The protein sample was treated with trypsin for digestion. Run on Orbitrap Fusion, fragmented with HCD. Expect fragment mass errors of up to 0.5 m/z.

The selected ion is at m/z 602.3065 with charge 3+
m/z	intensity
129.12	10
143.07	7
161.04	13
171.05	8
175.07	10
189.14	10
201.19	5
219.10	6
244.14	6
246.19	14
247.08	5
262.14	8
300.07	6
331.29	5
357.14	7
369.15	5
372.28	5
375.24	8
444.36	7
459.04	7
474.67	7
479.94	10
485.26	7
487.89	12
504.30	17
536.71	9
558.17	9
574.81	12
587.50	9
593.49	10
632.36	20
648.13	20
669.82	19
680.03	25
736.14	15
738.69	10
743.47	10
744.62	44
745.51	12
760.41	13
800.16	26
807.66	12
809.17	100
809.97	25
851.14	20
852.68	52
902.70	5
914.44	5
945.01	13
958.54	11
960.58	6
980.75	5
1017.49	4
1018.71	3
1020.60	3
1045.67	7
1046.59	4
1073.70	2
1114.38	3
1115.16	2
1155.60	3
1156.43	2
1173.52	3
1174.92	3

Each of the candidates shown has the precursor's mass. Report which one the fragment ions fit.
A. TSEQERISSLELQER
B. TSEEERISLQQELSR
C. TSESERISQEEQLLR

B; TSEEERISLQQELSR. Matching the b and y ions to the spectrum gives 8 for A, 16 for B and 9 for C.

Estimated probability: 0.99
Ions assigned: a2 (161.04), b2-H2O (171.05), y1 (175.07), b2 (189.14), y2-H2O (244.14), y2 (262.14), b3-H2O (300.07), y3 (375.24), y4 (504.30), b5-H2O (558.17), b10²⁺ (587.50), y5 (632.36), y11²⁺ (680.03), y6-NH3 (743.47), y12²⁺ (744.62), y6 (760.41), y13-H2O²⁺ (800.16), y13²⁺ (809.17), y14²⁺ (852.68), b8-H2O (914.44), y8 (960.58), b9 (1045.67), b9 isotope (1046.59), y9 (1073.70), b10-H2O (1155.60), b10-H2O isotope (1156.43), b10 (1173.52)